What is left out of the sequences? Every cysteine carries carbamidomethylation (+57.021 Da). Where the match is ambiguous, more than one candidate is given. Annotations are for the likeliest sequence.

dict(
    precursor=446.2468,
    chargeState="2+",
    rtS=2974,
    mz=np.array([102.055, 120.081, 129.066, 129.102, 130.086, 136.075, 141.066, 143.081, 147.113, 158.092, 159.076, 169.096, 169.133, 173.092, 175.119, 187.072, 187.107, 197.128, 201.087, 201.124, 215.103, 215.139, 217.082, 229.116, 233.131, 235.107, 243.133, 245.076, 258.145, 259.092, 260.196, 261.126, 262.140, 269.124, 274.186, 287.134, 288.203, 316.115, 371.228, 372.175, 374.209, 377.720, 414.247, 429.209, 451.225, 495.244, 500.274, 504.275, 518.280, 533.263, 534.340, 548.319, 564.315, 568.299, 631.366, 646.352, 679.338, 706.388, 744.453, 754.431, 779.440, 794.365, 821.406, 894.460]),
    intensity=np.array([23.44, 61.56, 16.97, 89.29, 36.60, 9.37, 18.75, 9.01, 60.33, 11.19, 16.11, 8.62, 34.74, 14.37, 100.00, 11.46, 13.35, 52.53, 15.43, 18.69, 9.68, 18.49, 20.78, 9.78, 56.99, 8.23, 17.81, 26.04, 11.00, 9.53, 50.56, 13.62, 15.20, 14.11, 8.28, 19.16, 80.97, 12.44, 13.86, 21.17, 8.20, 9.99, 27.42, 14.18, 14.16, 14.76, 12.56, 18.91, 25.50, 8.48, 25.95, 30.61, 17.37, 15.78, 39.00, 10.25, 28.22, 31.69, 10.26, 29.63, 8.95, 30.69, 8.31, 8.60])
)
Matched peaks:
E immonium 102.06
y1-H2O 129.10
y1-NH3 130.09
y1 147.11
b2-CH4SO 197.13
a2 233.13
y2 260.20
b2 261.13
y3-H2O 371.23
internal LEE 372.18
b3 374.21
p-CH4SO++ 414.25
y4-H2O 500.27
y4 518.28
b5-CH4SO 568.30
y5 631.37
y6 744.45
Match: M(ox)LLEEIK [near certain]
Modifications: oxidation on M1 | Monoisotopic mass: 890.4783 Da | Mass error: +0.8 ppm | Intensity explained: 37% | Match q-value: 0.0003 | From protein: Transcriptional regulator ATRX (ATRX, P46100) | Residues: 1275-1281 | Neutral mass: 890.479 Da

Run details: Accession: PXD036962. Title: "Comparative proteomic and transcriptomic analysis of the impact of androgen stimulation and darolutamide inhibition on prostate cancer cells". Sample from Homo sapiens. Cleavage enzyme: trypsin. Fragmentation: HCD; instrument: Q Exactive Plus.